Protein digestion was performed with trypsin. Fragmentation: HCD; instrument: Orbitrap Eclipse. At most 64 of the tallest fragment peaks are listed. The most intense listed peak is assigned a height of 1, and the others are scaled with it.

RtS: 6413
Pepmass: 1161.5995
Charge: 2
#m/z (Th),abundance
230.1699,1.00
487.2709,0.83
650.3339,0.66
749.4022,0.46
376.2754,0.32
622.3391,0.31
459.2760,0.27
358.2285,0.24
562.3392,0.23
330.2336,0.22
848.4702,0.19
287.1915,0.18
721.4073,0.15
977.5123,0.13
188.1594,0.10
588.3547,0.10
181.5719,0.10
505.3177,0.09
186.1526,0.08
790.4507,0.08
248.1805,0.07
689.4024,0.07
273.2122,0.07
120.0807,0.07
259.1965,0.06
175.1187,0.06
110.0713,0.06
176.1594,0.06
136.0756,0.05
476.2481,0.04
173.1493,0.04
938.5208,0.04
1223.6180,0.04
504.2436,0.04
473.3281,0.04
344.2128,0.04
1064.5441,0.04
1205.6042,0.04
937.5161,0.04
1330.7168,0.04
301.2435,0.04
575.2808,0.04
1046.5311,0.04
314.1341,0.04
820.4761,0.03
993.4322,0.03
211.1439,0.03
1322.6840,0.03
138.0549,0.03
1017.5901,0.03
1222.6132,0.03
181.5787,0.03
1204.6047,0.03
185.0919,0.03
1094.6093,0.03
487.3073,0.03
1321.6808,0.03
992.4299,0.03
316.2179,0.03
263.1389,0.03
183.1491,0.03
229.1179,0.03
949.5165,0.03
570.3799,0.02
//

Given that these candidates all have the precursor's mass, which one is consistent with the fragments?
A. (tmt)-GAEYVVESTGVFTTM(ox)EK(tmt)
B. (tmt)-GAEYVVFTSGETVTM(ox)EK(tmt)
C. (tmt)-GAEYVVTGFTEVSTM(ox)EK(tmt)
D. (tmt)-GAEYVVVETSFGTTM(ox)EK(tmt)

Option A: (tmt)-GAEYVVESTGVFTTM(ox)EK(tmt). b and y ions matched: 12 for A, 8 for B, 9 for C and 8 for D.

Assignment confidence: confident, 99%
Interpreted peaks: 230.1699 tag ion; 487.2709 b3; 650.3339 b4; 749.4022 b5; 376.2754 y1; 622.3391 a4; 459.2760 a3; 358.2285 b2; 330.2336 a2; 848.4702 b6; 287.1915 b1; 721.4073 a5; 977.5123 b7; 588.3547 y3-CH4SO; 505.3177 y2; 790.4507 y5-CH4SO; 689.4024 y4-CH4SO; 120.0807 imm. F; 259.1965 a1; 136.0756 imm. Y; 938.5208 y6-CH4SO M+1; 1223.6180 b10 M+1; 1064.5441 b8; 1205.6042 b10-H2O M+1; 937.5161 y6-CH4SO; 1046.5311 b8-H2O; 820.4761 a6; 1322.6840 b11 M+1; 1222.6132 b10; 1204.6047 b10-H2O; 487.3073 y2-H2O; 1321.6808 b11; 263.1389 internal YV; 229.1179 internal VE; 949.5165 a7